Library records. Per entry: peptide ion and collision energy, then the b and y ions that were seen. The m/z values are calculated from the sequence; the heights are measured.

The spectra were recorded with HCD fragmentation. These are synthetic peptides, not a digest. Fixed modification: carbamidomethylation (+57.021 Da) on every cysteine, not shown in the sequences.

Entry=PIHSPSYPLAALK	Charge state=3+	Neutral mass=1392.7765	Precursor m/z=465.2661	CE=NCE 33
mass  Abund  label
147.113  222  y1
211.144  175  b2
260.197  131  y2
266.648  31  b5++
306.708  661  y6++
310.164  174  b6++
331.234  141  y3
348.203  129  b3
388.239  13  y7++
391.695  32  b7++
402.271  390  y4
435.235  258  b4
440.222  27  b8++
480.282  30  y9++
515.355  318  y5
532.282  40  b10++
532.288  40  b5
592.327  11  y11++
612.408  999  y6
619.320  349  b6
775.471  65  y7
782.383  129  b7
862.503  33  y8

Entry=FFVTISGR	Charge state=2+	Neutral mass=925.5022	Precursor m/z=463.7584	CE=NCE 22
mass  Abund  label
175.119  4  y1
232.140  20  y2
295.144  622  b2
316.690  42  y6++
319.172  114  y3
390.224  17  y7++
394.213  108  b3
432.257  145  y4
495.260  34  b4
533.304  659  y5
608.344  8  b5
632.373  999  y6
695.376  2  b6
779.441  86  y7

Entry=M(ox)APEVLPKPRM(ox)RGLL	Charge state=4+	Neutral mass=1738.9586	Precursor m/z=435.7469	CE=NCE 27
mass  Abund  label
132.102  21  y1
219.080  67  b2
316.133  3  b3
361.887  117  y9+++
381.226  188  y6++
399.581  24  y10+++
429.753  70  y7++
432.604  36  y11+++
445.175  38  b4
475.618  19  y12+++
493.800  35  y8++
507.969  766  y13+++
531.648  51  y14+++
542.326  999  y9++
544.244  82  b5
598.868  92  y10++
605.344  6  y5
648.403  148  y11++
657.328  3  b6
712.924  101  y12++
761.445  8  y6
761.450  8  y13++

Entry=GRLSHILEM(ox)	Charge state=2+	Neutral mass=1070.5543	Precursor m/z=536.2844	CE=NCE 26
mass  Abund  label
166.053  430  y1
214.130  24  b2
276.156  53  b5++
295.096  386  y2
327.214  15  b3
332.698  255  b6++
389.240  325  b7++
408.180  365  y3
414.246  51  b4
453.761  999  b8++
521.264  95  y4
551.305  380  b5
658.323  39  y5
664.389  656  b6
745.355  13  y6
777.473  731  b7
858.439  20  y7
906.516  321  b8

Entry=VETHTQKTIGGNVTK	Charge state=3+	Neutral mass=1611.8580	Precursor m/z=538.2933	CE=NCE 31
mass  Abund  label
147.113  147  y1
229.118  360  b2
248.160  189  y2
330.166  27  b3
344.703  34  y7++
412.717  92  b7++
459.274  44  y9++
463.241  133  b8++
467.225  29  b4
518.293  38  y5
519.783  102  b9++
573.828  135  y11++
575.315  999  y6
642.357  226  y12++
688.399  417  y7
692.881  679  y13++
696.331  94  b6
757.402  459  y14++
789.446  276  y8
824.426  122  b7
1045.600  34  y10

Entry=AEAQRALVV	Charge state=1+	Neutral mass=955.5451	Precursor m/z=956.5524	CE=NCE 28
mass  Abund  label
556.284  250  b5
627.321  124  b6
740.405  159  b7
756.473  999  y7
839.473  507  b8

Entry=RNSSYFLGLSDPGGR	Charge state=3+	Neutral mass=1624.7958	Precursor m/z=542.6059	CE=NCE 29
mass  Abund  label
175.119  35  y1
193.611  69  y4++
223.111  8  b4++
289.162  20  y3
351.182  25  y7++
378.177  38  b6++
386.215  999  y4
434.719  35  b7++
436.235  21  y9++
445.215  32  b4
463.230  65  b8++
501.242  115  y5
519.772  10  b9++
563.288  19  b10++
588.274  392  y6
608.279  329  b5
701.358  108  y7
755.347  591  b6
758.379  484  y8
868.431  129  b7
871.463  55  y9
925.453  393  b8
1038.537  21  b9
1240.596  15  b11

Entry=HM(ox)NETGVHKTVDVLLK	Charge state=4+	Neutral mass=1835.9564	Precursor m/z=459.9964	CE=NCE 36
mass  Abund  label
147.113  999  y1
187.144  35  y3++
260.197  706  y2
264.597  25  b4++
285.102  289  b2
373.281  397  y3
399.145  458  b3
472.349  244  y4
525.743  28  b9++
526.827  180  y9++
528.187  311  b4
576.267  86  b10++
587.376  205  y5
604.872  39  y11++
683.314  28  b12++
686.256  97  b6
686.445  34  y6
785.325  36  b7
787.492  231  y7
850.456  23  y15++
915.587  130  y8

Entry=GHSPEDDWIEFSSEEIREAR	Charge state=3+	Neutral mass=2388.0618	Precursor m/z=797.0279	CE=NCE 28
mass  Abund  label
175.119  33  y1
195.088  482  b2
246.156  82  y2
282.120  368  b3
612.304  27  y10++
676.826  17  y11++
733.368  8  y12++
826.407  151  y13++
883.921  117  y14++
941.434  60  y15++
1005.956  71  y16++
1054.482  999  y17++
1097.998  597  y18++

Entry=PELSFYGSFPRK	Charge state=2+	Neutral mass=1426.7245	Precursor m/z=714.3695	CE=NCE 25
mass  Abund  label
147.113  30  y1
227.103  999  b2
303.214  24  y2
340.187  635  b3
400.267  253  y3
427.219  267  b4
544.780  33  y9++
547.335  108  y4
574.287  158  b5
601.322  472  y10++
634.367  129  y5
641.317  97  b11++
665.843  185  y11++
691.389  738  y6
737.350  185  b6
854.452  849  y7
881.404  33  b8
1001.520  462  y8
1028.472  31  b9
1088.552  732  y9
1201.636  568  y10
1330.679  97  y11

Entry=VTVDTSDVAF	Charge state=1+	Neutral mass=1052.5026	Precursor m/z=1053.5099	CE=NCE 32
mass  Abund  label
166.086  99  y1
201.123  999  b2
237.123  117  y2
415.219  595  b4
516.266  345  b5
603.298  76  b6
718.325  736  b7

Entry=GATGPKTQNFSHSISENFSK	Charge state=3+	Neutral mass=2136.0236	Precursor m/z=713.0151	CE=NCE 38
mass  Abund  label
129.066  228  b2
147.113  649  y1
230.114  270  b3
234.145  999  y2
287.135  69  b4
381.213  336  y3
495.256  344  y4
512.283  97  b6
524.757  98  y9++
613.799  177  b12++
624.299  166  y5
641.807  52  y11++
657.315  634  b13++
711.331  520  y6
713.857  145  b14++
741.389  194  b8
757.373  122  b15++
813.381  206  y14++
821.895  101  b16++
824.415  288  y7
855.432  396  b9
877.429  62  y15++
878.916  200  b17++
911.447  554  y8
925.955  55  y16++
1002.500  151  b10
1048.506  235  y9
1089.532  259  b11
1135.538  70  y10

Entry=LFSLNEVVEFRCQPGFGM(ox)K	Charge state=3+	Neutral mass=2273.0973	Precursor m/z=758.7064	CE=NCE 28
mass  Abund  label
147.113  47  y1
261.160  436  b2
348.192  216  b3
351.170  57  y3
498.238  22  y4
575.319  22  b5
622.289  74  y10++
652.312  137  y6
686.810  121  y11++
704.361  69  b6
736.345  218  y12++
785.879  242  y13++
803.430  47  b7
850.400  162  y14++
907.422  432  y15++
963.964  196  y16++
1007.480  999  y17++
1081.014  152  y18++

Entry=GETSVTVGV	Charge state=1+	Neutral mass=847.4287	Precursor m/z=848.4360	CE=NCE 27
mass  Abund  label
175.108  93  y2
187.071  116  b2
274.176  143  y3
288.119  476  b3
375.151  207  b4
375.224  599  y4
474.219  666  b5
474.292  168  y5
561.324  53  y6
575.267  999  b6
662.372  46  y7
674.336  833  b7
731.357  227  b8